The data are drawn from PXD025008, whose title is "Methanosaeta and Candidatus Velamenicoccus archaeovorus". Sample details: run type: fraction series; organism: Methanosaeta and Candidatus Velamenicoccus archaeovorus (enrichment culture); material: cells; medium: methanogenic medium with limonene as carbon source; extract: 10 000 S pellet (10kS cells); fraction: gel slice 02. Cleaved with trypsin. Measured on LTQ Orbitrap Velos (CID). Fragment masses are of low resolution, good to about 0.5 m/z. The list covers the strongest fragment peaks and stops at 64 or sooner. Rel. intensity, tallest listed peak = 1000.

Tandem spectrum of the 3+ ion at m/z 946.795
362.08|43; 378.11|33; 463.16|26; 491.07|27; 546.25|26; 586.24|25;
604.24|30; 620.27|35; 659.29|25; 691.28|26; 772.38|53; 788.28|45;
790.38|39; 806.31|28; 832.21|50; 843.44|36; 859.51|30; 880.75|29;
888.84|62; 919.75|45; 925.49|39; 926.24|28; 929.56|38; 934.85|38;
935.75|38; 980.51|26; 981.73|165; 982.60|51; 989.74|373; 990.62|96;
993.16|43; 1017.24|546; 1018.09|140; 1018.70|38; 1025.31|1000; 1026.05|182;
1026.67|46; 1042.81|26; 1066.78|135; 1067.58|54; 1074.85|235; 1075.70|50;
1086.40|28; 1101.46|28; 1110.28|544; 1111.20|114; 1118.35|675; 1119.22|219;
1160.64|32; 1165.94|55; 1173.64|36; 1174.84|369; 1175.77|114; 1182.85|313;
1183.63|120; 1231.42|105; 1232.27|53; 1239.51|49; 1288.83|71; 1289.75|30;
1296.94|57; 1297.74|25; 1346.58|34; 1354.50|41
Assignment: MDDLESVASDLSAVLGSVSPIKDM(ox)QSK (toss-up, 55%) / M(ox)DDLESVASDLSAVLGSVSPIKDMQSK (toss-up, 45%)
The fragments leave the site open.
Precursor neutral mass: 2837.363 Da
Interpreted peaks (best match):
1025.31 → y20++
1118.35 → y22++
989.74 → y19++
1182.85 → y23++
1074.85 → y21++
1296.94 → y25++
772.38 → b7-H2O
832.21 → y16++
790.38 → b7
843.44 → b8-H2O
604.24 → b5
691.28 → b6
586.24 → b5-H2O